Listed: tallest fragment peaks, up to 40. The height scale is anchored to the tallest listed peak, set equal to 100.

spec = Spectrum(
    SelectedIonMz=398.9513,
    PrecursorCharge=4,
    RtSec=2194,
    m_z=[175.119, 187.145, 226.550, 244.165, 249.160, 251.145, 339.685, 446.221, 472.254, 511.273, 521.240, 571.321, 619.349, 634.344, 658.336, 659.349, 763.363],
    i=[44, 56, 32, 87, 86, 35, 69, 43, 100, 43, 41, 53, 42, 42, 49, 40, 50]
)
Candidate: KEHDPVGQMVNNPK [90%]
Modifications: none
Monoisotopic mass: 1591.7777 Da
Precursor error: -1.0 ppm
Intensity explained: 36%
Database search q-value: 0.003
Taxon: Mus musculus
Precursor neutral mass: 1591.776 Da
Stretches of unproven order: K1-G7, P13-K14
Annotated peaks: y2+ = 244.17; b8++ = 446.22; y4+ = 472.25; y5+ = 571.32; b7+ = 763.36

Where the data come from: Taxon: Mus musculus. Proteins were digested with trypsin. Fragmentation by HCD; spectra measured on Orbitrap Exploris 480.